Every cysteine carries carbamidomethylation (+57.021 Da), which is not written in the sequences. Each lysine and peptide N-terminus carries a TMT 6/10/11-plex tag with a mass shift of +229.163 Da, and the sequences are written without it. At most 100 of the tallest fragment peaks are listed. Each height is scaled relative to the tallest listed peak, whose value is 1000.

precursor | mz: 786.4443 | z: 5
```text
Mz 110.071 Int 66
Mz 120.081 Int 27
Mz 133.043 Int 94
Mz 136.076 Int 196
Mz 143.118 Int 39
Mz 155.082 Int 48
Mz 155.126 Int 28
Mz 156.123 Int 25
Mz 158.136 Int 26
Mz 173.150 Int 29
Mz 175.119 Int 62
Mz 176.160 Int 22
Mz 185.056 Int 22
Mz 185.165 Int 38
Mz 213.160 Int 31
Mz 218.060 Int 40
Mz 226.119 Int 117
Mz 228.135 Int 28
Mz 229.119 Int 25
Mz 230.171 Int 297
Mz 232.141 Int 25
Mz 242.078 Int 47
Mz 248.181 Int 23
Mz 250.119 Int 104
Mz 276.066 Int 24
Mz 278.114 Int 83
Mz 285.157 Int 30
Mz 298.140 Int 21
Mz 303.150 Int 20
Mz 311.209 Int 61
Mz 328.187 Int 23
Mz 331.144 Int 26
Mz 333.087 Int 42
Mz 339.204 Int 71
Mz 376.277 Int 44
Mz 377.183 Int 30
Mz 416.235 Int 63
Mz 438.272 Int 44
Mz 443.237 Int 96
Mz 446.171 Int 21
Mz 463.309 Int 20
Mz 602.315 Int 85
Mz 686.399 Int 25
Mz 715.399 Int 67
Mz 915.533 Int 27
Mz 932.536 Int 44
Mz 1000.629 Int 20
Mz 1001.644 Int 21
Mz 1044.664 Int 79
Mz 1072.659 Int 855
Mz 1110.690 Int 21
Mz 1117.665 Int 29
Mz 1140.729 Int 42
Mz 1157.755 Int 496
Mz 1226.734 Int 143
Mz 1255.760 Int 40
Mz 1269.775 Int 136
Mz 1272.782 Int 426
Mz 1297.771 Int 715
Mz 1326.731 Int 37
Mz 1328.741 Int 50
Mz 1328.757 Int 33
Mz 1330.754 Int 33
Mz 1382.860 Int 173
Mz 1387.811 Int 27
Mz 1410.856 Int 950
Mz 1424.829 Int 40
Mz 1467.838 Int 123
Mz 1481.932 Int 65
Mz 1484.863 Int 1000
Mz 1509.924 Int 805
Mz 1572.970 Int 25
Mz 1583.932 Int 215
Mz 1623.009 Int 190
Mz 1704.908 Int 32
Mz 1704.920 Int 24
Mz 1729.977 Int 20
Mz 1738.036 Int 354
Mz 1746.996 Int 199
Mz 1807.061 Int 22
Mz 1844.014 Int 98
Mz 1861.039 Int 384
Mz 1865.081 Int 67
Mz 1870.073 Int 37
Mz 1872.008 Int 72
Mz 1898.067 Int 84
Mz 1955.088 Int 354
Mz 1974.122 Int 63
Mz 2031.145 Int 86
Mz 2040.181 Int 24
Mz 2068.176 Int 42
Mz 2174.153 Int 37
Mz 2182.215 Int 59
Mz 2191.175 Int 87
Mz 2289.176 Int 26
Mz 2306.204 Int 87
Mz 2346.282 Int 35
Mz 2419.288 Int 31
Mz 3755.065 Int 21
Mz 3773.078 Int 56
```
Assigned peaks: imm. C(cam) at 133.043, imm. Y at 136.076, int PG at 155.082, y1+ at 175.119, int IV-CO at 185.165, int IV at 213.160, int CG at 218.060, int PGA at 226.119, int IN at 228.135, int ID at 229.119, whole tag at 230.171, y2+ at 232.141, int NY-CO at 250.119, int DC at 276.066, int NY at 278.114, int GIN at 285.157, int VID at 328.187, int CGI at 331.144, int DCG at 333.087, int PGAI at 339.204, int NYV at 377.183, b2+ at 416.235, int PGAIV at 438.272, y4+ at 443.237, int IDCG at 446.171, b3+ at 602.315, b4+ at 715.399, a5+ at 1044.664, b5+ at 1072.659, y6-NH3+ at 1140.729, y6+ at 1157.755, b7+ at 1226.734, y7-NH3+ at 1255.760, a8+ at 1269.775, y7+ at 1272.782, b8+ at 1297.771, a9+ at 1382.860, y8+ at 1387.811, b9+ at 1410.856, y9-NH3+ at 1467.838, a10+ at 1481.932, y9+ at 1484.863, b10+ at 1509.924, y10+ at 1583.932, b11+ at 1623.009, y11-NH3+ at 1729.977, b12+ at 1738.036, y11+ at 1746.996, y12-NH3+ at 1844.014, y12+ at 1861.039, a13+ at 1870.073, b13+ at 1898.067, b14+ at 1955.088, y13+ at 1974.122, y14+ at 2031.145, a15+ at 2040.181, b15+ at 2068.176, y15-NH3+ at 2174.153, b16+ at 2182.215, y15+ at 2191.175, y16-NH3+ at 2289.176, y16+ at 2306.204, y17+ at 2419.288
Possible identities:
1) GEWIKPGAIVIDCGINYVPDDKKPNGR 0.99
Elemental formula: C166[13C]16H291N41[15N]4O48S
Calculated monoisotopic mass: 3927.1852 Da
Precursor mass error: -0.0 ppm
Intensity explained: 89%
Protein match: C-1-tetrahydrofolate synthase, cytoplasmic (MTHFD1, P11586)
Protein positions: 224-250
Protein's organism: Homo sapiens
Neutral mass: 3927.185 Da

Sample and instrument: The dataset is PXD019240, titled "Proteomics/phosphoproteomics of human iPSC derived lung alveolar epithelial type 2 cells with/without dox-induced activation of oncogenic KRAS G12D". The sample under study is from Homo sapiens. Experimental condition: strain: iPSC line with NKX2-1 GFP and SFTPC tdTomato reporters; material: iPSC-derived alveolar epithelial type 2 cells; genotype: doxycycline-inducible KRAS G12D in AAVS1; extract: whole proteome; tmt mix: doxycycline vs vehicle. Protease for the digest: trypsin. Spectra were acquired on Q Exactive HF-X. These are deconvoluted peaks, so an ion of higher charge, the precursor included, can appear at its 1+ m/z.